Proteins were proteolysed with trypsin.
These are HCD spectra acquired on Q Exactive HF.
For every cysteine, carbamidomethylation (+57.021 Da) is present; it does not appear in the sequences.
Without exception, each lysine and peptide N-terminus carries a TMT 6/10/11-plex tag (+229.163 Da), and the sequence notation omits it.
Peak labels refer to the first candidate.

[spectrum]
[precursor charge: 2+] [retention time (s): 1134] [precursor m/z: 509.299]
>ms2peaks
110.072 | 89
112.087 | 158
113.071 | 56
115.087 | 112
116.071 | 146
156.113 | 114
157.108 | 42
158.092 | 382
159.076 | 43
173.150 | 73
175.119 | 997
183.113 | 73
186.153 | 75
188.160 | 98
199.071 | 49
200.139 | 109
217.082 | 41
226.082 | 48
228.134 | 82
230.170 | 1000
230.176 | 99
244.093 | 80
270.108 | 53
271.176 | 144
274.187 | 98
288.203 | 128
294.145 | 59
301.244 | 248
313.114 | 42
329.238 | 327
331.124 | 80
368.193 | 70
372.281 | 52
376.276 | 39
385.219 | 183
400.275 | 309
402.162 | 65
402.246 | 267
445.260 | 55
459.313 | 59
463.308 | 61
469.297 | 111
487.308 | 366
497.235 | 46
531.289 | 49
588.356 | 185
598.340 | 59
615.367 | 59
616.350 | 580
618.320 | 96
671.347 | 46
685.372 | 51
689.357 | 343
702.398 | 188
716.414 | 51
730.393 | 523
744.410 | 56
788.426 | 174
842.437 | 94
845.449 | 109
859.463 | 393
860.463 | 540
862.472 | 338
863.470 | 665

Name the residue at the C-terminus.
Arginine (R).

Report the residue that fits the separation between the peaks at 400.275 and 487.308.
That is a gap of 87.033, so it matches serine (S) (residue mass 87.032).

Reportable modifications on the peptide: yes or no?
Nope.

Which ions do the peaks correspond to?
112.087 imm(R-NH3), 157.108 y1-H2O, 158.092 y1-NH3, 159.076 internal AS, 175.119 y1, 199.071 internal SE-H2O, 200.139 internal NL-CO, 217.082 internal SE, 226.082 internal EN-H2O, 228.134 internal NL, 230.170 whole tag, 244.093 internal EN, 271.176 y2-NH3, 288.203 y2, 301.244 a1, 313.114 internal SEN-H2O, 329.238 b1, 331.124 internal SEN, 372.281 a2, 385.219 y3-NH3, 400.275 b2, 402.162 internal ASEN, 402.246 y3, 459.313 a3, 469.297 b3-H2O, 487.308 b3, 531.289 y4, 588.356 a4, 598.340 b4-H2O, 616.350 b4, 618.320 y5, 671.347 y6-H2O, 689.357 y6, 702.398 a5, 730.393 b5

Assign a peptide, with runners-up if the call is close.
VASENLR, very strong

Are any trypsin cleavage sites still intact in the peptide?
It has none.

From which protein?
Nuclear mitotic apparatus protein 1 (NUMA1, Q14980), residues 1306 to 1312.

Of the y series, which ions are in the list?
y1, y2, y3, y4, y5 and y6.